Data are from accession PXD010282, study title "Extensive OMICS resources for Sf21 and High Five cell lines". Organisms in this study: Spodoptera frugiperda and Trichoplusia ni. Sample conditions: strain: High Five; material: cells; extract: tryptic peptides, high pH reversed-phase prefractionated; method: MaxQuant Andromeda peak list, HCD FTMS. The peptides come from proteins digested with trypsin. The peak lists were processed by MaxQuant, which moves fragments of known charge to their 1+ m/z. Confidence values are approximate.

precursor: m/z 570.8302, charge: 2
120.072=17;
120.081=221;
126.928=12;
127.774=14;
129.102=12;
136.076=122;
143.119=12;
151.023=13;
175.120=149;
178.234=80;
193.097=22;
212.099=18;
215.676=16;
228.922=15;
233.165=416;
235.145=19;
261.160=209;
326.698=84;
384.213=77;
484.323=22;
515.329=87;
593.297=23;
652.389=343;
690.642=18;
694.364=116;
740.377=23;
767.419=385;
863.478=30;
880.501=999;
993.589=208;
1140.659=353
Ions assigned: y1 175.120 | y4 515.329 | y5 652.389 | y5^2 326.698 | y6 767.419 | y6^2 384.213 | y7 880.501 | y8 993.589 | b2 261.160 | b6 740.377 | y7-NH3 863.478 | a2 233.165 | parent 1140.659 | imm F 120.081
Proposed peptides:
* FLLDHNLIR	99%
Molecular formula: C53H85N15O13 | Precursor mass error: +0.6 ppm | Share of listed intensity explained: 87% | Backbone bonds with an ion: 7 of 8 | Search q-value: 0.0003 | From protein: Transcriptional regulator ATRX homolog isoform X1 (LOC113495805, A0A7E5VQI4) | Location: 519-527 | Precursor neutral mass: 1139.646 Da | Order not fixed by the main ion series: none